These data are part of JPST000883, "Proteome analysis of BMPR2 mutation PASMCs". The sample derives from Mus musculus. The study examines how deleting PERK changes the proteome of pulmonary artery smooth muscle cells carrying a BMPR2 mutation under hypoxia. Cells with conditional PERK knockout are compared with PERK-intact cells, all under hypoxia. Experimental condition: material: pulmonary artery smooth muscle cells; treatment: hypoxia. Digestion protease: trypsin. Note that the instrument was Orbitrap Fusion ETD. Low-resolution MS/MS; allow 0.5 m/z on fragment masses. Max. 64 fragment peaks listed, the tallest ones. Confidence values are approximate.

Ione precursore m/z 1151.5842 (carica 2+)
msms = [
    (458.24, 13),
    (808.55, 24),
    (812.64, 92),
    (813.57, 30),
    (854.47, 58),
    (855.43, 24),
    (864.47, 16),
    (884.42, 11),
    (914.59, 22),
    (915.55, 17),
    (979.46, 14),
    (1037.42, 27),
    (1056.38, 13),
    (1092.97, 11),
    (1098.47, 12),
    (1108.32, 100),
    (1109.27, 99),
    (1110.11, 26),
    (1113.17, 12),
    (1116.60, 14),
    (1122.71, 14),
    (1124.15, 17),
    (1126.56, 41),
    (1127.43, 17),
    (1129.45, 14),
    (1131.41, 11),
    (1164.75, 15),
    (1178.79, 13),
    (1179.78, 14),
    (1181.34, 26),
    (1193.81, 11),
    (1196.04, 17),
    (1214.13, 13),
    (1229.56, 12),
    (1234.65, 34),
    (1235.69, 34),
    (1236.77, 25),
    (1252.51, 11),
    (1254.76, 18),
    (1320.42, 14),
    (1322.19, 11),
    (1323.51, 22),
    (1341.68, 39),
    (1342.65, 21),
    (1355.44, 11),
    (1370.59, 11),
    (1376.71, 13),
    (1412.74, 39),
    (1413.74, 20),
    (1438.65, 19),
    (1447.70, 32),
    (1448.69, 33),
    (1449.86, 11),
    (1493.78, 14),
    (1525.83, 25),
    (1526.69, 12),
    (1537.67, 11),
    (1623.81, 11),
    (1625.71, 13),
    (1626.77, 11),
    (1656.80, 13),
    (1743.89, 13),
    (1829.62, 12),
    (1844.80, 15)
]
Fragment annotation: 458.24 y_4 | 864.47 y_8 | 979.46 y_9 +D | 1126.56 y_10 +F | 1254.76 y_11 +K | 1341.68 y_12 +S | 1412.74 y_13 +A | 1525.83 y_14 +L | 1656.80 y_15 +M | 1743.89 y_16 +S | 1037.42 y_20^2 | 1323.51 b_13 | 1438.65 b_14 +D | 1537.67 b_15 +V | 1844.80 b_18 +SGY | 1127.43 y_10 iso1 | 1342.65 y_12 iso1 | 1413.74 y_13 iso1 | 1526.69 y_14 iso1
Putative IDs:
#1 IDATSASMLASKFDVSGYPTIK (firm, 99%)
Chemical formula: C102H164N24O34S
Error: -1.0 ppm
Intensity explained: 27%
Backbone bonds with an ion: 12 of 21
From protein: Protein disulfide-isomerase A4 (Pdia4, P08003)
Protein positions: 113-134
Measured neutral mass: 2301.154 Da